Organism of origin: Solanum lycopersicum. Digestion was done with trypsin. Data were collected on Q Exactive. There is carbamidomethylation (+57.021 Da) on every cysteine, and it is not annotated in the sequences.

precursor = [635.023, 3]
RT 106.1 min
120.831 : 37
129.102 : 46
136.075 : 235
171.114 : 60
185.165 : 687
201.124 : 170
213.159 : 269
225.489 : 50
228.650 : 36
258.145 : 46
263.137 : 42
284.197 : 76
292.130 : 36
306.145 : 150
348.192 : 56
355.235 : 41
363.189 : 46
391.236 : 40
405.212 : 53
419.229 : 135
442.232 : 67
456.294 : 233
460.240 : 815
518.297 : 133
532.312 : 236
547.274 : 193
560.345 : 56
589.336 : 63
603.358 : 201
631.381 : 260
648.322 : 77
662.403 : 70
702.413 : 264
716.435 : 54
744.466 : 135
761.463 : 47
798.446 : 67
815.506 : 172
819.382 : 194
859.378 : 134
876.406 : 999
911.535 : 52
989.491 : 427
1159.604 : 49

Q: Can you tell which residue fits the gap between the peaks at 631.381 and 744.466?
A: Between the peaks lies a gap of 113.085, matching leucine or isoleucine (L/I), for which the residue mass is 113.084.

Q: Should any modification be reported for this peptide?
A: The answer is no.

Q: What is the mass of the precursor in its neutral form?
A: The m/z less the proton mass (1.00728), all multiplied by 3, is 1902.047 Da.

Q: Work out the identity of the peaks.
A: 363.19 y3+, 460.24 y4+, 547.27 y5+, 648.32 y6+, 819.38 y8+, 876.41 y9+, 989.49 y10+, 1159.60 y12+, 213.16 b2+, 284.20 b3+, 355.24 b4+, 518.30 b5+, 631.38 b6+, 744.47 b7+, 815.51 b8+, 129.10 y1-H2O+, 258.15 y2-H2O+, 442.23 y4-H2O+, 859.38 y9-NH3+, 185.17 a2+, 171.11 int. AV, 306.15 int. AAY, 348.19 int. AYL, 419.23 int. IAAY, 136.08 Y immonium

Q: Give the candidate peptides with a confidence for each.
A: VIAAYLLAVLGGNTSPSEK (confidence 99%)

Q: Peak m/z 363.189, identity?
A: m/z 363.189, ion y3+, the last 3 residues (SEK), charge 1+.

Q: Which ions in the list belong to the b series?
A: b2, b3, b4, b5, b6, b7 and b8.